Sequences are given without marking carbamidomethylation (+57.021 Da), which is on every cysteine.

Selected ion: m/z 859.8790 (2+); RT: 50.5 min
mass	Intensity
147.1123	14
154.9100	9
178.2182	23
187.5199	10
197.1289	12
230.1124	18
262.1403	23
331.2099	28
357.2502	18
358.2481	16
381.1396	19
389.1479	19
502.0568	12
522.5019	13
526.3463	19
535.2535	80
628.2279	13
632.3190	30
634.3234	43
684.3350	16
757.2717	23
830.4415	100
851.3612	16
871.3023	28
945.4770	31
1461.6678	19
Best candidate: QEGTDNEDPVVCLDK 99%
Molecular formula: C69H111N19O30S; Protein's organism: Homo sapiens; Observed mass: 1717.743 Da
Matched peaks: 147.1123 [y1], 197.1289 [int PV], 230.1124 [a2], 262.1403 [y2], 389.1479 [int CLD], 535.2535 [y4], 628.2279 [b6-NH3], 634.3234 [y5], 684.3350 [int PVVCLD], 757.2717 [b7-NH3], 830.4415 [y7], 851.3612 [precursor-NH3²⁺], 871.3023 [b8-H2O], 945.4770 [y8], 1461.6678 [y13]

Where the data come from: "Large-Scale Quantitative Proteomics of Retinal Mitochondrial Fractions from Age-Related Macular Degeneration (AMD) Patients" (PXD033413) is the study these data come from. The sample under study is from Homo sapiens. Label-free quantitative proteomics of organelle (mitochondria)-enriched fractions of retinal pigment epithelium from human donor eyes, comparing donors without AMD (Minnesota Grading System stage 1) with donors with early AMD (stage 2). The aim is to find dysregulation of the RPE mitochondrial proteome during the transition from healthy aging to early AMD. Digestion of the proteins employed trypsin. Analysis was carried out on Orbitrap Fusion Lumos.